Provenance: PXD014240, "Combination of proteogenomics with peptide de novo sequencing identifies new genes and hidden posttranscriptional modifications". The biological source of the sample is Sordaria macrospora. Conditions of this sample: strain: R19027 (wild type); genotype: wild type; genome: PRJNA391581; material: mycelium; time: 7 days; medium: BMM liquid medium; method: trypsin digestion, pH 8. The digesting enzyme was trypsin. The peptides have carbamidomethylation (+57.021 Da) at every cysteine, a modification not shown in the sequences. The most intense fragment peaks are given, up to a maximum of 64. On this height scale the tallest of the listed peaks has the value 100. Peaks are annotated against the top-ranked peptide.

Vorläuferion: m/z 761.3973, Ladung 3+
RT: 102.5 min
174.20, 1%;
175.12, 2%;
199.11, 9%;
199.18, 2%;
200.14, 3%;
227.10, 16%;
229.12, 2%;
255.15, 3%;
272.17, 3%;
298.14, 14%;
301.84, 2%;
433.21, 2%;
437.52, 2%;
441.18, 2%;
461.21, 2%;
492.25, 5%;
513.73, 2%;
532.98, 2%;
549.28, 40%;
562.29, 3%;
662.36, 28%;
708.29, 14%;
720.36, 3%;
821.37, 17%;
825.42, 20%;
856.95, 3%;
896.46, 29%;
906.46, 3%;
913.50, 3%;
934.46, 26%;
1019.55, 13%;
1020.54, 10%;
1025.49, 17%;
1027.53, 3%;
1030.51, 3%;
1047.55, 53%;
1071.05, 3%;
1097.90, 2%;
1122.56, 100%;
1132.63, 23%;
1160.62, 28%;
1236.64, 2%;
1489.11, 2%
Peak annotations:
- y1, 175.12
- y2, 272.17
- y4, 492.25
- y5, 549.28
- y6, 662.36
- y7, 825.42
- y8, 896.46
- y9, 1025.49
- y10, 1122.56
- b7, 708.29
- b8, 821.37
- b9, 934.46
- b10, 1047.55
- b11, 1160.62
- y2-NH3, 255.15
- b5-NH3, 441.18
- b10-NH3, 1030.51
- a9, 906.46
- a10, 1019.55
- a11, 1132.63
- int(PE-CO), 199.11
- int(PE), 227.10
- int(PEA), 298.14
Hits:
#1 AASNNIDILLLPEAYLGGYPR, carrying a sodium ion in place of a proton (+21.982 Da) at an undetermined site (good)
From protein: CN hydrolase domain-containing protein (SMACR_04139, A0A8S8ZP07)
Location: 33-53
Species: Sordaria macrospora
Measured neutral mass: 2281.170 Da